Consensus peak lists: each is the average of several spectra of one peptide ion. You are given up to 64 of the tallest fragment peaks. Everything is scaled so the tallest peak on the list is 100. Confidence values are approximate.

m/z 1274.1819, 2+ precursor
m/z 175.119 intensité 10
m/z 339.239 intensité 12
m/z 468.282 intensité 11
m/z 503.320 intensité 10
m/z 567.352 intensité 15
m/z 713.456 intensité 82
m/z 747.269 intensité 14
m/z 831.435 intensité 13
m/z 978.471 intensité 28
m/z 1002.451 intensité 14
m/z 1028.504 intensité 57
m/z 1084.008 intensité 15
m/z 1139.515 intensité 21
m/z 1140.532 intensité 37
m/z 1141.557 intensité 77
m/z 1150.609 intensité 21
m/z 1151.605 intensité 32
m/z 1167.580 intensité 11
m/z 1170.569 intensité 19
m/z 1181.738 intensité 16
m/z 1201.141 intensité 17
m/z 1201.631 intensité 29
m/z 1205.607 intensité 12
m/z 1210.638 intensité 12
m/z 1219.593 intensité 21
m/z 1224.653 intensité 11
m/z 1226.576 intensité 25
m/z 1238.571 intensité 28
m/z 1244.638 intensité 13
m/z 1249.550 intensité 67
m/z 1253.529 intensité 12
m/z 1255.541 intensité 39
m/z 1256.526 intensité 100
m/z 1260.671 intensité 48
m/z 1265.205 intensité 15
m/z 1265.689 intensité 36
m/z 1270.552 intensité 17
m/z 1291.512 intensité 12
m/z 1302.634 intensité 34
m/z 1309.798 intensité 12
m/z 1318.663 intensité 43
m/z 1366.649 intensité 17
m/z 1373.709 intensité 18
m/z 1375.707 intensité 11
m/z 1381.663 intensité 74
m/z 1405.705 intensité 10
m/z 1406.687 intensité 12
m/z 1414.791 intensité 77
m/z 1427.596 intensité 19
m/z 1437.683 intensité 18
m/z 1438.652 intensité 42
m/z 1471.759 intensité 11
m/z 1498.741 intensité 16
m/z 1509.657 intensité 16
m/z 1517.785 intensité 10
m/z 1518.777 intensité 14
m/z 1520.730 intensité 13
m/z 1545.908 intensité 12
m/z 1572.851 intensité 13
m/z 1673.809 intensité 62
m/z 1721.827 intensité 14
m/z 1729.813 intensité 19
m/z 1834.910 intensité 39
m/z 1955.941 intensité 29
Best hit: VPEQYQQEHVQGAINIPLKEVK, high
Elemental formula: C114H183N31O35 | Monoisotopic mass: 2546.3493 Da | Share of listed intensity explained: 27% | Bonds covered: 10 of 21 | Protein match: Thiosulfate sulfurtransferase PspE (pspE, P23857) | Residues: 28-49 | Order not shown by the fragments: P2-E8, G12-N15, P17-L18, K19-E20
Peak labels: 503.320 y4, 713.456 y6, 1181.738 y11, 1309.798 y12, 1545.908 y14, 1224.653 y21++, 1002.451 b8, 1139.515 b9, 1238.571 b10, 1366.649 b11, 1721.827 b15, 1834.910 b16, 1151.605 b20++, 1201.141 b21++, 1167.580 y20-NH3++, 1265.205 p-H2O++, 1265.689 p-NH3++, 339.239 internal-PLK, 468.282 internal-PLKE, 567.352 internal-PLKEV, 1201.631 b21++ 13C

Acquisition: This one is from Escherichia coli. The fragmentation method was HCD.